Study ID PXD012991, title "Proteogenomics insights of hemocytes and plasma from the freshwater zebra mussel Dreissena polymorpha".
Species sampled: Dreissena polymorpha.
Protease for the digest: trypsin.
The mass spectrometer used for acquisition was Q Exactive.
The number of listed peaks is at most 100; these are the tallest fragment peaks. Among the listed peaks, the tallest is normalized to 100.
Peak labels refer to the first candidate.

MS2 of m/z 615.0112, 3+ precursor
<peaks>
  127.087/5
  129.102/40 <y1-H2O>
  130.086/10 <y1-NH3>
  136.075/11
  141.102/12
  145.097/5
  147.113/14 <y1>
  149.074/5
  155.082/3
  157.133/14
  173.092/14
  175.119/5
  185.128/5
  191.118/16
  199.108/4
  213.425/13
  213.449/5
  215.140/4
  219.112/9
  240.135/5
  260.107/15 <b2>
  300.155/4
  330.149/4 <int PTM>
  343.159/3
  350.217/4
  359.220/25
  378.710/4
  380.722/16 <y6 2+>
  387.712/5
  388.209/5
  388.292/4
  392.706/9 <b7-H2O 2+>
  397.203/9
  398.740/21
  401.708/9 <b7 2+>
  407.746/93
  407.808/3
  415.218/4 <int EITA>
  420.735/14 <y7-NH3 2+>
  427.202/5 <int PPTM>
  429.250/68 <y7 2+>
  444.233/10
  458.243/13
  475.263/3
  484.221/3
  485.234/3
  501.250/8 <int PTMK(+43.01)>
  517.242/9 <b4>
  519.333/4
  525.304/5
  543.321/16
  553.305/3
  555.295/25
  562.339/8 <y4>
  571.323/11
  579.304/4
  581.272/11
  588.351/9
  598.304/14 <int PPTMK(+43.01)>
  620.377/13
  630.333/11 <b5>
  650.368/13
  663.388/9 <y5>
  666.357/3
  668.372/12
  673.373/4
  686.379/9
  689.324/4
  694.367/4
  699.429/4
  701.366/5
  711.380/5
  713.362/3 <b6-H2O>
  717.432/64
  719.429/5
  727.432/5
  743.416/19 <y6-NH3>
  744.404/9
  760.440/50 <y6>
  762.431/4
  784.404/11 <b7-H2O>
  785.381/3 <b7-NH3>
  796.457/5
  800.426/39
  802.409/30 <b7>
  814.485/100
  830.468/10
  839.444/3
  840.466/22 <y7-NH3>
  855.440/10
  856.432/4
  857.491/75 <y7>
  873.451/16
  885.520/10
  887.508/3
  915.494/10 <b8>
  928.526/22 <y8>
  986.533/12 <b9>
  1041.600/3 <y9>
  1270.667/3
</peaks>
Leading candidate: MQKEITALAPPTMK(+43.01)IK (85%)
Mods: carbamylation on K14
Molecular formula: C81H143N21O23S2
Monoisotopic mass: 1842.0107 Da
Order not fixed by the main ion series: M1-Q2, K3-E4, T6-A7, M13-I15